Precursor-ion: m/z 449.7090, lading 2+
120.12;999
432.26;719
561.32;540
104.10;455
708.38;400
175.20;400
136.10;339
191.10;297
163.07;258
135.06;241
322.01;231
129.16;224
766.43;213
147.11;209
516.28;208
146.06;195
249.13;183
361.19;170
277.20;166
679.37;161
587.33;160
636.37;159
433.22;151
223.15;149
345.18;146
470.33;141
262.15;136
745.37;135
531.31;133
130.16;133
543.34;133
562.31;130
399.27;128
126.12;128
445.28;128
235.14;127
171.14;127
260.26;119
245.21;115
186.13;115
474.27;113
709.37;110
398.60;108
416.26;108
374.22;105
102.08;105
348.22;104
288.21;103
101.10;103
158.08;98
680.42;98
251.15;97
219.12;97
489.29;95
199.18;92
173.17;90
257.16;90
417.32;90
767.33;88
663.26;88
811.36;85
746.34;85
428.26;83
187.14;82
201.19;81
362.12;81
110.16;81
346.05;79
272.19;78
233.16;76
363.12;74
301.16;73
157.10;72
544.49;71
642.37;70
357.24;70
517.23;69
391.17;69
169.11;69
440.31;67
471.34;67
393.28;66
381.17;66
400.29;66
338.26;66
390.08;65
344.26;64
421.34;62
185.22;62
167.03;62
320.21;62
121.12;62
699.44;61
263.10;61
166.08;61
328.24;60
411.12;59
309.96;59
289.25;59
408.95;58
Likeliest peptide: SCFEAVSR (almost certain)
Modified residues: none | Chemical formula: C37H59N11O13S | Calculated monoisotopic mass: 897.4015 Da | Mass error: +2.2 ppm | Share of listed intensity explained: 35% | Bond coverage: 7 of 7 | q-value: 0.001 | Precursor neutral mass: 897.403 Da | Order not fixed by the main ion series: none
Marked peaks: F immonium (120.12), y1-H2O (157.10), y1-NH3 (158.08), a2 (163.07), y1 (175.20), b2 (191.10), y2 (262.15), b3-H2O (320.21), b3 (338.26), y3-NH3 (344.26), y3 (361.19), y4 (432.26), y4 M+1 (433.22), y5-H2O (543.34), y5 (561.32), y5 M+1 (562.31), y6 (708.38), y6 M+1 (709.37), y7 (811.36)

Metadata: The analysed material came from Mus musculus. Cell surface proteins biotinylated with Sulfo-NHS-SS-biotin and enriched, then digested; about 1 µg loaded on Evotips and separated on an Evosep One (15 cm column, 44 min) coupled to an Orbitrap Fusion Lumos, positive mode, with ion trap CID MS2. Conditions of this sample: material: pancreatic cancer cells; genotype: wild type (parental); extract: cell surface biotinylation enrichment. The proteins had been digested by trypsin. The mass spectrometer used was Orbitrap Fusion Lumos, with HCD as the fragmentation method. Fragment tolerance: 0.5 m/z.